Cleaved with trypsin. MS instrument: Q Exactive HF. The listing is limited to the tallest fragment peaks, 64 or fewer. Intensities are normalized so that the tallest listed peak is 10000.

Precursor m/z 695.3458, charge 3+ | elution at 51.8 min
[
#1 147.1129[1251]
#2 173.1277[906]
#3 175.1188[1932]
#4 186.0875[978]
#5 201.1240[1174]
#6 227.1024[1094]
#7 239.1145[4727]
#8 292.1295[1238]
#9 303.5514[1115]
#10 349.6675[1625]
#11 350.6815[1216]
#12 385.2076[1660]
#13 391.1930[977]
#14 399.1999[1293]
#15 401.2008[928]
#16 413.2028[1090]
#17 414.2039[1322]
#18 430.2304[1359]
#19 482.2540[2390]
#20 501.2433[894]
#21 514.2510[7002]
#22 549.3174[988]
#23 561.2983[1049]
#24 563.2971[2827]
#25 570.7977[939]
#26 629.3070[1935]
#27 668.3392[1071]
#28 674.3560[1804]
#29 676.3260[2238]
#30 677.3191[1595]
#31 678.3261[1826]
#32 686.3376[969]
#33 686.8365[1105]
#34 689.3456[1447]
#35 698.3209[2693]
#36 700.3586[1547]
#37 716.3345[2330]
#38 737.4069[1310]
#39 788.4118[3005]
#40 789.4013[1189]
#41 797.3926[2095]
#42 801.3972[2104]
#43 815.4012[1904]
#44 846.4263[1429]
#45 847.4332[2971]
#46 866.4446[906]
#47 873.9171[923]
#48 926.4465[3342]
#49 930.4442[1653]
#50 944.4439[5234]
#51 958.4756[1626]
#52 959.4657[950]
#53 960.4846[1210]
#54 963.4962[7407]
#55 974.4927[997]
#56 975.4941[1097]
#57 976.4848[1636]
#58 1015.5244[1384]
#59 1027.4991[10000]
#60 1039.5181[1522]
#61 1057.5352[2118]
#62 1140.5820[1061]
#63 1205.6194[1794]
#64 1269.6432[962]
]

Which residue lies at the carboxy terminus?
Residue: arginine (R).

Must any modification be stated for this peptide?
Yes. On the peptide: oxidation on M15.

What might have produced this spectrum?
HTVYQSVELPETHQM(+15.99)LR [0.99]

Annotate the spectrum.
mz,ion
1027.4991,y8
963.4962,y8-64
514.2510,y8^2+
944.4439,b8
239.1145,b2
926.4465,b8-18
563.2971,y4
698.3209,b6-18
482.2540,y8-64^2+
716.3345,b6
676.3260,y11-17^2+
1057.5352,b9
801.3972,y6
797.3926,b7-18
629.3070,b5
175.1188,y1
815.4012,b7
1205.6194,y10-64
930.4442,y7
349.6675,b6-18^2+
700.3586,y5
1039.5181,b9-18
689.3456,parent-18^3+
737.4069,y6-64
399.1999,b7-18^2+
292.1295,int(YQ)
350.6815,y5^2+
201.1240,int(TV)
227.1024,int(PE)
1140.5820,y9
1269.6432,y10
570.7977,y9^2+
401.2008,y6^2+
873.9171,y14^2+
173.1277,int(TV-28)
866.4446,y7-64
501.2433,b4

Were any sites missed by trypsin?
There are none.

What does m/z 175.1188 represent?
You are looking at y1 at m/z 175.1188, which corresponds to the last residue (R), charge 1+.

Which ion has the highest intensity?
You are looking at y8 at m/z 1027.4991, which corresponds to the last 8 residues (PETHQMLR), charge 1+.